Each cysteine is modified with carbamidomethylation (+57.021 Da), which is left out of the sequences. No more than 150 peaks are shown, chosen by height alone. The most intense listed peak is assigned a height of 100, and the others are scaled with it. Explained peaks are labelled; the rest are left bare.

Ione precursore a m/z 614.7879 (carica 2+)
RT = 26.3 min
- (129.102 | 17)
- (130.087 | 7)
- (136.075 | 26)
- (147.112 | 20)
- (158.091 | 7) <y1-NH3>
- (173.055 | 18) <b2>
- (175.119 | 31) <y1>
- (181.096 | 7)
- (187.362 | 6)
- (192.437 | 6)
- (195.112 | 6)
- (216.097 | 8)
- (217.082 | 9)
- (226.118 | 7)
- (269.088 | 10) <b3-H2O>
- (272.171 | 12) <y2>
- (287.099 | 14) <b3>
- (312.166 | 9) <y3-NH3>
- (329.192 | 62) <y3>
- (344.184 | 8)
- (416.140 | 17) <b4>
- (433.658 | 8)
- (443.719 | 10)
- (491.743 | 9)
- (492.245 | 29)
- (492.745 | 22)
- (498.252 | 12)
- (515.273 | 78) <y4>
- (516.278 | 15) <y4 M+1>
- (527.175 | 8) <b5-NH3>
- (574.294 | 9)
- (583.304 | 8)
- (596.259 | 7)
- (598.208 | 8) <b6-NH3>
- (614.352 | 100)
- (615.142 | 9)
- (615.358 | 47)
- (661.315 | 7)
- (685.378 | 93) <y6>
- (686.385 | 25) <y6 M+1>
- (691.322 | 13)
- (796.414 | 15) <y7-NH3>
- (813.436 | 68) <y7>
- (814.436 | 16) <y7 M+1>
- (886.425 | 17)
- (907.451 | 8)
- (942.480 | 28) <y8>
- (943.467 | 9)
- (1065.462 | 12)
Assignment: DGNEQAVWGPR
Chance of being right: 0.99
PTMs: none
Calculated mass: 1227.5632 Da
Error: -1.6 ppm
Bond coverage: 8 of 10
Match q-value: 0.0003
Measured neutral mass: 1227.561 Da

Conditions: Cleaved with trypsin. Peptides were fragmented with HCD and the spectra were recorded on Q Exactive HF.